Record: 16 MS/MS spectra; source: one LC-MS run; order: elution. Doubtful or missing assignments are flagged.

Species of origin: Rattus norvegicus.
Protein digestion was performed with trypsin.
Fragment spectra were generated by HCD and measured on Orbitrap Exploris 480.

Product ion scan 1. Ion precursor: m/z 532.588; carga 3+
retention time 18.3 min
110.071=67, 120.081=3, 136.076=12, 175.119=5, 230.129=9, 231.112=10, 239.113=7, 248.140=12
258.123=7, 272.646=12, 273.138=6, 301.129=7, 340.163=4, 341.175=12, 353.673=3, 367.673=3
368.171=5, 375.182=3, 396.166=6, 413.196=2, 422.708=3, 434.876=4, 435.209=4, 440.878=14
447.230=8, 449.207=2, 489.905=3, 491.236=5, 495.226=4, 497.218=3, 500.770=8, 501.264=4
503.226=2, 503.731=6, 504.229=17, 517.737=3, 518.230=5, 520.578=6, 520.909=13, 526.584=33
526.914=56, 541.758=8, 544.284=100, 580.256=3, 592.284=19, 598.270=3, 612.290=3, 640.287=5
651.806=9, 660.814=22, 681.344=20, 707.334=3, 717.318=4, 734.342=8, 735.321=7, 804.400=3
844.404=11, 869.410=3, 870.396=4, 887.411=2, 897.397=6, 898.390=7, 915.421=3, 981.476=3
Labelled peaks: {"y(1) +R": 175.119, "y(4) +SNA": 447.230, "y(5) +P": 544.284, "y(5)(2+)": 272.646, "y(6) +H": 681.344, "y(6)(2+)": 341.175, "y(7) +Y": 844.404, "y(7)(2+)": 422.708, "y(8) +H": 981.476, "y(8)(2+)": 491.236, "y(9)(2+) +T": 541.758, "y(10)(2+) +T": 592.284, "y(11)(2+) +H": 660.814, "y(11)(3+)": 440.878, "y(12)(2+) +F": 734.342, "b(3) +QFH": 413.196, "b(7)": 915.421, "y(11)-H2O(2+)": 651.806, "b(2)-H2O": 258.123, "b(3)-NH3": 396.166, "b(4)-NH3": 497.218, "b(5)-NH3": 598.270, "b(6)-NH3": 735.321, "b(6)-H2O(2+)": 367.673, "b(7)-H2O": 897.397, "b(7)-NH3": 898.390, "b(7)-H2O(2+)": 449.207, "b(8)-H2O(2+)": 517.737, "b(8)-NH3(2+)": 518.230, "a(2)": 248.140, "a(7)": 887.411, "precursor-H2O(3+)": 526.584, "precursor-NH3(3+)": 526.914, "int(HT)": 239.113, "int(HY)": 301.129, "int(HTT)": 340.163, "int(TTHY)": 503.226, "Imm-H": 110.071, "Imm-F": 120.081, "Imm-Y": 136.076}
Candidate: QFHTTHYHPSNAR
Probability correct: 99%
Other contenders: -
Modified residues: none
Chemical formula: C70H98N24O20
Calculated mass: 1594.7389 Da

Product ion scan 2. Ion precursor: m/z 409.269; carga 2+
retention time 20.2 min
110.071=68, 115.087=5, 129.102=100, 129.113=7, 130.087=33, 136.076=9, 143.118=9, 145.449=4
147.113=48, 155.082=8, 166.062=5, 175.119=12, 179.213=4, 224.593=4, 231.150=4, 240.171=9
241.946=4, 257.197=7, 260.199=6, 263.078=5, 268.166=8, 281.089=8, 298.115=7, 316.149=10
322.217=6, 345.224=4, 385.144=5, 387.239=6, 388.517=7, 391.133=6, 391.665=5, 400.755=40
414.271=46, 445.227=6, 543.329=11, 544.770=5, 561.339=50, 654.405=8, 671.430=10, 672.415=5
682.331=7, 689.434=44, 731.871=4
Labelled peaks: {"y(1) +K": 147.113, "y(2) +I": 260.199, "y(4) +PG": 414.271, "y(5) +F": 561.339, "y(6) +K": 689.434, "y(6)(2+)": 345.224, "b(2) +KK": 257.197, "b(6)": 671.430, "y(1)-H2O": 129.102, "y(1)-NH3": 130.087, "y(6)-NH3": 672.415, "b(2)-NH3": 240.171, "b(3)-NH3": 387.239, "precursor-NH3(2+)": 400.755, "int(PG)": 155.082, "int(PGI)": 268.166}
Candidate: KKFPGIK
Probability correct: 95%
Other contenders: -
Modified residues: none
Chemical formula: C40H68N10O8
Calculated mass: 816.5222 Da

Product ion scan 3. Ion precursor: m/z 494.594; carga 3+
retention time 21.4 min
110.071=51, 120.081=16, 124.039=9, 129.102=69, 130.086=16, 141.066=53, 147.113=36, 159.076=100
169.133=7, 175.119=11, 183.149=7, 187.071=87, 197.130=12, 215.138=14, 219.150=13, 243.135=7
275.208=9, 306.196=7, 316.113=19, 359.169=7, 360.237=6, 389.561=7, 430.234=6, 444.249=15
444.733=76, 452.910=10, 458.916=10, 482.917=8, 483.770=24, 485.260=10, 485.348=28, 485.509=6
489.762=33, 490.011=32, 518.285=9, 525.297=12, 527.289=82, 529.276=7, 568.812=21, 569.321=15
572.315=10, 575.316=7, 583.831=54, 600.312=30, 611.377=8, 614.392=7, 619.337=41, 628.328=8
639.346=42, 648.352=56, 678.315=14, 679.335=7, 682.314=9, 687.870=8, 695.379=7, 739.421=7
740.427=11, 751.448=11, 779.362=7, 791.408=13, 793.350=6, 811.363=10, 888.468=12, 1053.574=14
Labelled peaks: {"y(1) +K": 147.113, "y(2) +K": 275.208, "y(4) +PL": 485.348, "y(5) +E": 614.392, "y(6) +H": 751.448, "y(8)(2+) +SQ": 483.770, "y(9) +S": 1053.574, "y(9)(2+)": 527.289, "y(10)(2+) +L": 583.831, "y(11)(2+) +E": 648.352, "b(2) +GE": 187.071, "b(3) +E": 316.113, "y(1)-H2O": 129.102, "y(1)-NH3": 130.086, "y(9)-H2O(2+)": 518.285, "y(10)-NH3(2+)": 575.316, "y(11)-H2O(2+)": 639.346, "a(2)": 159.076, "int(EL-CO)": 215.138, "int(EL)": 243.135, "Imm-H": 110.071}
Candidate: GEELSSQHEPLKK
Probability correct: 99%
Other contenders: -
Modified residues: none
Chemical formula: C63H104N18O23
Calculated mass: 1480.7522 Da

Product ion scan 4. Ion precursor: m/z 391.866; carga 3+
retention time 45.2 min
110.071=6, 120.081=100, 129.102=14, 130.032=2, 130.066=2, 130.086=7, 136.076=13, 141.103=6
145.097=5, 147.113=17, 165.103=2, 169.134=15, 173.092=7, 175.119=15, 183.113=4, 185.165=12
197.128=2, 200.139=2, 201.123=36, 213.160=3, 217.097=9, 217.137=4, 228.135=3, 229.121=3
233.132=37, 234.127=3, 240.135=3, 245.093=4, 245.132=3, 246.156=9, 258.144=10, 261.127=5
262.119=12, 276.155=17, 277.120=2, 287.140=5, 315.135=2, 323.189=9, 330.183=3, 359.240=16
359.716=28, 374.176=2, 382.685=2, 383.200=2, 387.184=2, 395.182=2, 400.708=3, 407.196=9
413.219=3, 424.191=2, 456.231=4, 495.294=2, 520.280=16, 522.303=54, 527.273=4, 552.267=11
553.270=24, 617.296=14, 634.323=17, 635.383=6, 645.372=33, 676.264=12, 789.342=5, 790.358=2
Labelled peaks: {"y(1) +R": 175.119, "y(4) +SGH": 456.231, "y(5) +A": 527.273, "y(6) +C(mmts)": 676.264, "y(7) +L": 789.342, "y(7)(2+)": 395.182, "b(2) +LV": 213.160, "a(2)": 185.165, "Imm-H": 110.071}
Candidate: LVTALC(mmts)ASGHR
Probability correct: 90%
Other contenders: -
Modified residues: methylthio (MMTS) blocking on C6
Chemical formula: C48H84N16O14S2
Calculated mass: 1172.5794 Da

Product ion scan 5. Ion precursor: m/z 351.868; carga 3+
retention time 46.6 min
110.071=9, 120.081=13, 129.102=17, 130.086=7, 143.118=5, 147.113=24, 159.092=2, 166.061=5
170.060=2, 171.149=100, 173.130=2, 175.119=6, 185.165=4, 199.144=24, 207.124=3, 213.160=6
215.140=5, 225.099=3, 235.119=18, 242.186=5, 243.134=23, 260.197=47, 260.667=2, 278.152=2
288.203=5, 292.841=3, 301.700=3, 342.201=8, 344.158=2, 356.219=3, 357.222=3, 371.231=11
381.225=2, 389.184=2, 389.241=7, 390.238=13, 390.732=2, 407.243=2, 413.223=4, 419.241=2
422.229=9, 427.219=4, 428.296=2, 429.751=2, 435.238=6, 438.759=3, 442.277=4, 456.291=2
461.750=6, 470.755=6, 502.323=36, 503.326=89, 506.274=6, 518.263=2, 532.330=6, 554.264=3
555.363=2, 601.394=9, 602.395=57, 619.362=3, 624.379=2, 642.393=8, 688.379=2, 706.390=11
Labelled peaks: {"y(1) +R": 175.119, "y(2) +I": 288.203, "y(4) +AM(ox)": 506.274, "y(6) +SL": 706.390, "y(7)(2+) +H": 422.229, "y(8)(2+) +P": 470.755, "b(4)": 435.238, "b(6) +LA": 619.362, "y(4)-CH4SO": 442.277, "y(5)-CH4SO": 555.363, "y(6)-CH4SO": 642.393, "y(6)-H2O": 688.379, "y(7)-H2O(2+)": 413.223, "y(8)-CH4SO(2+)": 438.759, "y(8)-H2O(2+)": 461.750, "a(4)": 407.243, "Imm-H": 110.071}
Candidate: LPHSLAM(ox)IR
Probability correct: 90%
Other contenders: -
Modified residues: oxidation on M7
Chemical formula: C46H80N14O12S
Calculated mass: 1052.5801 Da

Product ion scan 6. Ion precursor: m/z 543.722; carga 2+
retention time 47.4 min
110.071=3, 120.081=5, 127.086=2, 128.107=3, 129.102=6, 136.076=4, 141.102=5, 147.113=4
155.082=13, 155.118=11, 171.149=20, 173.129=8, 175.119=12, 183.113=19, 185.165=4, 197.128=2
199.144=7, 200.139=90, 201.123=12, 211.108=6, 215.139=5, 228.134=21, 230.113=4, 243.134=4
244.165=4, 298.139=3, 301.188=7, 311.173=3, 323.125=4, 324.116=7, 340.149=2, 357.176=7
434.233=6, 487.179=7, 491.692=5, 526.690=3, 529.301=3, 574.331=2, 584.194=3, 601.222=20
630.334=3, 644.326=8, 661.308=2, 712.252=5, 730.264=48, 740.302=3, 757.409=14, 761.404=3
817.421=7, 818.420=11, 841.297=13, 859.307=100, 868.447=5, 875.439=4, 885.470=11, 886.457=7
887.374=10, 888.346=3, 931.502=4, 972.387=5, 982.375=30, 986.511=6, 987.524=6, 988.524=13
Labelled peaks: {"y(1) +R": 175.119, "y(2) +C(mmts)": 324.116, "y(3) +Y": 487.179, "y(4) +N": 601.222, "y(5) +E": 730.264, "y(6) +E": 859.307, "y(7) +L": 972.387, "b(2) +NL": 228.134, "b(3) +E": 357.176, "y(4)-NH3": 584.194, "y(5)-H2O": 712.252, "y(6)-H2O": 841.297, "b(2)-NH3": 211.108, "b(3)-NH3": 340.149, "a(2)": 200.139, "int(LE-CO)": 215.139, "int(LE)": 243.134, "Imm-Y": 136.076}
Candidate: NLEENYC(mmts)R
Probability correct: 99%
Other contenders: -
Modified residues: methylthio (MMTS) blocking on C7
Chemical formula: C43H67N13O16S2
Calculated mass: 1085.4270 Da

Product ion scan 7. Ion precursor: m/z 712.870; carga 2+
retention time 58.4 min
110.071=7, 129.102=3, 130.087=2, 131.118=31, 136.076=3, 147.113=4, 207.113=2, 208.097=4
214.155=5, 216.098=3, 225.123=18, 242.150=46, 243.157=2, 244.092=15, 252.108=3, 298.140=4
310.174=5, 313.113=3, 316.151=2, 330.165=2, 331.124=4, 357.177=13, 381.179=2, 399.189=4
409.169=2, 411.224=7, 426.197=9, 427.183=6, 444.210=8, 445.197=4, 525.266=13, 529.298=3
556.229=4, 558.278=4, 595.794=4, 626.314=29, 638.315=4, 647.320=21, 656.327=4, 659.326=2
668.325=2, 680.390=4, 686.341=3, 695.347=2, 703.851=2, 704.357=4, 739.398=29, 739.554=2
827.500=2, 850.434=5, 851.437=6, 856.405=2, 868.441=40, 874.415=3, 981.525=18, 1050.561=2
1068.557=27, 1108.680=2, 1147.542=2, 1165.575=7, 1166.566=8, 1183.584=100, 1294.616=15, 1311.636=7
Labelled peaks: {"y(1) +K": 147.113, "y(2) +Y": 310.174, "y(3) +T": 411.224, "y(4) +N": 525.266, "y(5) +T": 626.314, "y(6) +I": 739.398, "y(7) +E": 868.441, "y(8) +L": 981.525, "y(9) +S": 1068.557, "y(10) +D": 1183.584, "y(11) +Q": 1311.636, "y(11)(2+)": 656.327, "b(2) +IQ": 242.150, "b(3) +D": 357.177, "b(4) +S": 444.210, "b(6) +LE": 686.341, "y(1)-H2O": 129.102, "y(1)-NH3": 130.087, "y(7)-H2O": 850.434, "y(10)-H2O": 1165.575, "y(10)-NH3": 1166.566, "y(11)-NH3": 1294.616, "y(11)-H2O(2+)": 647.320, "b(2)-NH3": 225.123, "b(4)-H2O": 426.197, "b(4)-NH3": 427.183, "b(6)-H2O": 668.325, "a(2)": 214.155, "precursor-NH3(2+)": 704.357, "int(TN)": 216.098, "int(QD)": 244.092, "int(DSL-H2O)": 298.140, "int(QDS-H2O)": 313.113, "int(DSL)": 316.151, "int(SLE)": 330.165, "int(QDS)": 331.124, "Imm-Y": 136.076}
Candidate: IQDSLEITNTYK
Probability correct: 99%
Other contenders: -
Modified residues: none
Chemical formula: C62H101N15O23
Calculated mass: 1423.7195 Da

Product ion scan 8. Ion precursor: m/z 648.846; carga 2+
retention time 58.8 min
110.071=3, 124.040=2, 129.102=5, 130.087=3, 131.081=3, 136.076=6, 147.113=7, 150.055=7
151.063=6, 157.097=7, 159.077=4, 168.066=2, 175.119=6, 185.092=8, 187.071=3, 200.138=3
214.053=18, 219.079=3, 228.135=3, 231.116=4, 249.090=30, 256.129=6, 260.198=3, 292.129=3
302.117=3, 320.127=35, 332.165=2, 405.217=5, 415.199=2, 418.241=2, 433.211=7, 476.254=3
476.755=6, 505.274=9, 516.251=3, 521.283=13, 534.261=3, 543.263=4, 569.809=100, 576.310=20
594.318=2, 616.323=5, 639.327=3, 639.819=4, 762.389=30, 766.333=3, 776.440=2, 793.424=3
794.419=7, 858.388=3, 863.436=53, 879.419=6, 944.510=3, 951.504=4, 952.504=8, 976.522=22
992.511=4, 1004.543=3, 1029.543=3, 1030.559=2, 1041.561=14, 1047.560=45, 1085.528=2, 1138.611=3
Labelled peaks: {"y(1) +K": 147.113, "y(2) +L": 260.198, "y(10)": 944.510, "y(11) +P": 1041.561, "y(11)(2+)": 521.283, "y(12) +P": 1138.611, "y(12)(2+)": 569.809, "b(2) +SA": 159.077, "b(3) +P": 256.129, "y(1)-H2O": 129.102, "y(1)-NH3": 130.087, "a(2)": 131.081, "a(3)": 228.135}
Candidate: SAPPGDGAAEALLK
Probability correct: 90%
Other contenders: -
Modified residues: none
Chemical formula: C56H93N15O20
Calculated mass: 1295.6721 Da
Probable co-eluting peptide: TM(ox)ALTWASSGVR [z=2] - y(1) 175.119, b(2) 249.090, b(3) 320.127, y(4) 418.241, b(4) 433.211, y(5) 505.274, b(5) 534.261, y(6) 576.310, y(7) 762.389, y(8) 863.436, y(9) 976.522, y(10) 1047.560

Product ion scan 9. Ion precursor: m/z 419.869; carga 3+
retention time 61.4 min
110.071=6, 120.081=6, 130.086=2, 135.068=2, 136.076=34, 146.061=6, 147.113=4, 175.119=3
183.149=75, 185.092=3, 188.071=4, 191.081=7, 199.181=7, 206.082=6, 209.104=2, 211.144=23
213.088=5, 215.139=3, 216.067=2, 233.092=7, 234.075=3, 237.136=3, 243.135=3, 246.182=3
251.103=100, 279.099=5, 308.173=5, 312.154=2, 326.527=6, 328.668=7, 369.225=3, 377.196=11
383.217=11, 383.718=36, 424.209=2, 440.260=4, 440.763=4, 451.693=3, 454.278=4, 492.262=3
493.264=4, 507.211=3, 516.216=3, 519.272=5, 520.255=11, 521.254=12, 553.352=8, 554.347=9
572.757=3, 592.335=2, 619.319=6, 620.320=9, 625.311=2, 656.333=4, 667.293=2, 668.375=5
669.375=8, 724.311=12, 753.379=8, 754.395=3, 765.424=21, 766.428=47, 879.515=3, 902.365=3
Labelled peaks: {"y(1) +R": 175.119, "y(4) +MNV": 519.272, "y(5) +H": 656.333, "y(5)(2+)": 328.668, "y(6) +P": 753.379, "y(6)(2+)": 377.196, "y(7)(2+) +C(mmts)": 451.693, "y(8)(2+) +E": 516.216, "y(9)(2+) +L": 572.757, "y(8)-H2O(2+)": 507.211, "a(2)": 199.181, "Imm-H": 110.071}
Candidate: LLEC(mmts)PHMNVR
Probability correct: 90%
Other contenders: -
Modified residues: methylthio (MMTS) blocking on C4
Chemical formula: C52H88N16O14S3
Calculated mass: 1256.5828 Da

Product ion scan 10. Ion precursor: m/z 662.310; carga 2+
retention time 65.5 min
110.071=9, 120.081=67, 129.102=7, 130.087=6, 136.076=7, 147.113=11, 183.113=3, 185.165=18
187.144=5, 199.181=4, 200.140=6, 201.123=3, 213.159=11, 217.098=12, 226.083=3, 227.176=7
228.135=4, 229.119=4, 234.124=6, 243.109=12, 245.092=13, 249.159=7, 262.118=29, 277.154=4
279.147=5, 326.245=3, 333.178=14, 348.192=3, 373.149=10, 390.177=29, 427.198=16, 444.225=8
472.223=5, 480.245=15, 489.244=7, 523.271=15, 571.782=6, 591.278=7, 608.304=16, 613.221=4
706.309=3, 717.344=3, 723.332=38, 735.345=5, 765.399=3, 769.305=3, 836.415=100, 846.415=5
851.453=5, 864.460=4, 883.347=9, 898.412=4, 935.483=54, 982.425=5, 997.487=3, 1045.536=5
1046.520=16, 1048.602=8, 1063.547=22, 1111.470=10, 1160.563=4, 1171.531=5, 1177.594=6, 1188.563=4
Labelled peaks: {"y(1) +K": 147.113, "y(3) +EG": 333.178, "y(5) +C(mmts)M": 613.221, "y(7) +GV": 769.305, "y(8) +N": 883.347, "y(9) +V": 982.425, "y(10) +E": 1111.470, "b(2) +IV": 213.159, "y(1)-H2O": 129.102, "y(1)-NH3": 130.087, "a(2)": 185.165}
Candidate: IVEVNGVC(mmts)MEGK
Probability correct: 90%
Other contenders: -
Modified residues: methylthio (MMTS) blocking on C8
Chemical formula: C54H94N14O18S3
Calculated mass: 1322.6033 Da

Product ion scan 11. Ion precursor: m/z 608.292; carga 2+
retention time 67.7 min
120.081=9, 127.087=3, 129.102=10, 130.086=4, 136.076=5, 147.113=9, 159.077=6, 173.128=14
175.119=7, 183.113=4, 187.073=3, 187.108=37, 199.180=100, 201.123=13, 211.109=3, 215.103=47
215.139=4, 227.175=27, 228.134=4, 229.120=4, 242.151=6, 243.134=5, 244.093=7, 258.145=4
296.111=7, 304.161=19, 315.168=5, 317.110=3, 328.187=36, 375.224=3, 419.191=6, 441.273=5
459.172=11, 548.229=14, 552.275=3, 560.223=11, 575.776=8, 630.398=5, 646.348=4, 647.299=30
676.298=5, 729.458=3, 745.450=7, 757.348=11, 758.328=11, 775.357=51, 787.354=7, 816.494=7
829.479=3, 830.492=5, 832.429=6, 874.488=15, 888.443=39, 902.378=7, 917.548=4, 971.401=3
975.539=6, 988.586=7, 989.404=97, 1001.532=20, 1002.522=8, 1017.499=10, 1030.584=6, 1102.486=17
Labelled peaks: {"y(1) +K": 147.113, "y(2) +C(mmts)": 296.111, "y(3) +Y": 459.172, "y(4) +T": 560.223, "y(6) +NL": 787.354, "y(7) +D": 902.378, "y(8) +S": 989.404, "y(9) +I": 1102.486, "b(2) +II": 227.175, "y(1)-H2O": 129.102, "y(1)-NH3": 130.086, "y(8)-H2O": 971.401, "a(2)": 199.180, "int(SDN)": 317.110, "Imm-Y": 136.076}
Candidate: IISDNLTYC(mmts)K
Probability correct: 99%
Other contenders: -
Modified residues: methylthio (MMTS) blocking on C9
Chemical formula: C52H86N12O17S2
Calculated mass: 1214.5675 Da

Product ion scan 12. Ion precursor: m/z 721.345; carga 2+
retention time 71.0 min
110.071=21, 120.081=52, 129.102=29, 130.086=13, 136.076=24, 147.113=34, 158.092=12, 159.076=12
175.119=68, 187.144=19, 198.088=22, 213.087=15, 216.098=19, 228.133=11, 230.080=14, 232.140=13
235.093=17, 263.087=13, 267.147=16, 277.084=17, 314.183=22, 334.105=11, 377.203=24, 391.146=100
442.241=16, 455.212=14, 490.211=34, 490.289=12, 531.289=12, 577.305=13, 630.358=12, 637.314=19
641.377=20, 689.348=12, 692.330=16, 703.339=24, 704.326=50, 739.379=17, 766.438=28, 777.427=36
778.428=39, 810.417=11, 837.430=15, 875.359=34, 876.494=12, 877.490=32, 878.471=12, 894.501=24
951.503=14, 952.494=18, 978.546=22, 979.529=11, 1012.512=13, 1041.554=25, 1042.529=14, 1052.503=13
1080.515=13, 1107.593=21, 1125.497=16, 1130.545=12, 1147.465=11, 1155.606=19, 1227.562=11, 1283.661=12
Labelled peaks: {"y(1) +R": 175.119, "y(5)": 637.314, "y(7) +SI": 837.430, "y(9) +DQ": 1080.515, "y(10) +M(ox)": 1227.562, "y(1)-NH3": 158.092, "a(2)": 187.144, "precursor-CH4SO(2+)": 689.348, "Imm-F": 120.081}
Candidate: TIM(ox)DQSISPFMR
Probability correct: 90%
Other contenders: -
Modified residues: oxidation on M3
Chemical formula: C61H100N16O20S2
Calculated mass: 1440.6741 Da

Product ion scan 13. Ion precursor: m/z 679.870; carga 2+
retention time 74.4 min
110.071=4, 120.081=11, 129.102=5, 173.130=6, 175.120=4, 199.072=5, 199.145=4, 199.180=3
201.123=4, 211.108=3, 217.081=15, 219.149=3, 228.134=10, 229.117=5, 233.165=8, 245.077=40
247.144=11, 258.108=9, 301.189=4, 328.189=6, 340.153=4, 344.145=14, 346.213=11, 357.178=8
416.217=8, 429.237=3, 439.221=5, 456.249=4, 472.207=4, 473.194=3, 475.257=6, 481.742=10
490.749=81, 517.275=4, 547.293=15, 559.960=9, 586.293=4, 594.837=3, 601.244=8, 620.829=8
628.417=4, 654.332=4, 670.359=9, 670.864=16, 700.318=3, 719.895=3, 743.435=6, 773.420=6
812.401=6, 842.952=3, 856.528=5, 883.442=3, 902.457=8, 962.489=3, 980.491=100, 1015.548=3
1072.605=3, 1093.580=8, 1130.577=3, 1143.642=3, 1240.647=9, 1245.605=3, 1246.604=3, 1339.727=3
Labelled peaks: {"y(1) +R": 175.120, "y(5)": 628.417, "y(7) +LD": 856.528, "y(9) +SE": 1072.605, "y(10) +A": 1143.642, "b(2)-NH3": 199.072, "precursor-H2O(2+)": 670.864}
Candidate: QSASELDLVLQR
Probability correct: 90%
Other contenders: -
Modified residues: none
Chemical formula: C57H99N17O21
Calculated mass: 1357.7201 Da

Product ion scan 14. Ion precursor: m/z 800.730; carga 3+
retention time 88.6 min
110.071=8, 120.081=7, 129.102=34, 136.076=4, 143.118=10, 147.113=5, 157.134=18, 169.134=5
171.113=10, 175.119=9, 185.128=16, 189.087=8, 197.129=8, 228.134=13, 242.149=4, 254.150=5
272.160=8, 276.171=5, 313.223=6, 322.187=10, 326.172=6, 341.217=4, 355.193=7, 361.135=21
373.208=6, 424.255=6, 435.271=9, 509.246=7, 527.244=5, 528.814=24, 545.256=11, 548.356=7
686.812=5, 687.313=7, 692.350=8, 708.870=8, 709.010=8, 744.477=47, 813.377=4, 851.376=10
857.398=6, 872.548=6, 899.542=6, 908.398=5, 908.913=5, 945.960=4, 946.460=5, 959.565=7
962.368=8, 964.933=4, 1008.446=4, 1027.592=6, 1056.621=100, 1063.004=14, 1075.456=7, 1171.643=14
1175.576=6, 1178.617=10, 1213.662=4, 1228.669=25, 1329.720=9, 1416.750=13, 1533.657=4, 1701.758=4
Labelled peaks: {"y(1) +K": 147.113, "y(7)": 813.377, "y(8) +C(mmts)": 962.368, "y(9) +I": 1075.456, "y(13)": 1533.657, "y(15) +PA": 1701.758, "y(15)(2+)": 851.376, "y(16)(2+) +N": 908.398, "y(17)(2+) +L": 964.933, "y(19)(2+) +PV": 1063.004, "b(2) +KF": 276.171, "y(1)-H2O": 129.102, "b(4)-NH3(2+)": 228.134, "Imm-H": 110.071, "Imm-F": 120.081}
Candidate: KFPVLNPATEEVIC(mmts)HVEEGDK
Probability correct: 55%
Other contenders: KFPVINPATEEVIC(mmts)HVEEGDK 35%
The sequence fits with Ile and with Leu.

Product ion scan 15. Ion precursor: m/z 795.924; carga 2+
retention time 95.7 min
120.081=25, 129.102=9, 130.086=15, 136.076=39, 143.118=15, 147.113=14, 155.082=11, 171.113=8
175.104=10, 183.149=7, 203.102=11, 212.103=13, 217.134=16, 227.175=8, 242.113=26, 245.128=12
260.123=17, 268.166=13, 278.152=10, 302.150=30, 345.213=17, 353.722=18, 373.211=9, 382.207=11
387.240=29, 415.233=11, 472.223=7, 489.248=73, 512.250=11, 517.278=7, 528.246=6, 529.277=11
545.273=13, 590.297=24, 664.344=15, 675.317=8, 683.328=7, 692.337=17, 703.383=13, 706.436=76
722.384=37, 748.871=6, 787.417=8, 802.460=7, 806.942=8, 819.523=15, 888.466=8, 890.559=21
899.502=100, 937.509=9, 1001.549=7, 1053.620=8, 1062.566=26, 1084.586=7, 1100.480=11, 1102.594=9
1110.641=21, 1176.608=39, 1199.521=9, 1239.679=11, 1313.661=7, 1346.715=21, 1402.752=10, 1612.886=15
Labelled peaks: {"y(1) +K": 147.113, "y(2) +M": 278.152, "y(4) +PN": 489.248, "y(5) +T": 590.297, "y(6) +L": 703.383, "y(8) +PV": 899.502, "y(9) +Y": 1062.566, "y(10) +N": 1176.608, "y(12) +GI": 1346.715, "y(13)(2+) +P": 722.384, "b(2) +FP": 245.128, "b(3) +G": 302.150, "b(4) +I": 415.233, "b(5) +N": 529.277, "b(6) +Y": 692.337, "b(8) +PV": 888.466, "b(9) +L": 1001.549, "b(10) +T": 1102.594, "y(1)-H2O": 129.102, "y(1)-NH3": 130.086, "y(4)-NH3": 472.223, "b(5)-NH3": 512.250, "b(6)-NH3": 675.317, "b(10)-H2O": 1084.586, "a(2)": 217.134, "a(4)": 387.240, "a(6)": 664.344, "int(GI-CO)": 143.118, "int(PG)": 155.082, "int(GI)": 171.113, "int(PN)": 212.103, "int(PGI)": 268.166, "int(PGIN)": 382.207, "int(PGINY)": 545.273, "Imm-F": 120.081, "Imm-Y": 136.076}
Candidate: FPGINYPVLTPNMK
Probability correct: 99%
Other contenders: -
Modified residues: none
Chemical formula: C75H115N17O19S
Calculated mass: 1589.8276 Da

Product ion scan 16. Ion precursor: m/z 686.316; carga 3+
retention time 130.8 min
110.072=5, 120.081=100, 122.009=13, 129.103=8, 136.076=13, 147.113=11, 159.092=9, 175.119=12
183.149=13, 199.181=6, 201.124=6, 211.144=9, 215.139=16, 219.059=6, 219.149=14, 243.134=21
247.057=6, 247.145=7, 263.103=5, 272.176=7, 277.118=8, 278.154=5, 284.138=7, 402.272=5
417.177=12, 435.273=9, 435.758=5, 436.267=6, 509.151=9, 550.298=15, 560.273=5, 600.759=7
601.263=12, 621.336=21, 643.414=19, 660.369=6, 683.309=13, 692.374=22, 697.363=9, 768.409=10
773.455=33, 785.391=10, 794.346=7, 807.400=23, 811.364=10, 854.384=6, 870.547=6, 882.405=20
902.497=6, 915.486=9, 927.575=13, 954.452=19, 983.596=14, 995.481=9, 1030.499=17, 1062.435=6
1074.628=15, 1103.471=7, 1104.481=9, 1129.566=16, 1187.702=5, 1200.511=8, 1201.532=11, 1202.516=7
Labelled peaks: {"y(1) +K": 147.113, "y(2) +M": 278.154, "y(5) +FEE": 683.309, "y(6) +Q": 811.364, "y(7) +A": 882.405, "y(8) +L": 995.481, "b(7)": 785.391, "b(9) +C(mmts)Q": 1062.435, "y(1)-H2O": 129.103, "y(6)-NH3": 794.346, "a(2)": 272.176, "Imm-F": 120.081, "Imm-W": 159.092}
Candidate: WLGLDEAC(mmts)QLAQFEEMK
Probability correct: 90%
Other contenders: -
Modified residues: methylthio (MMTS) blocking on C8
Chemical formula: C90H137N21O28S3
Calculated mass: 2055.9104 Da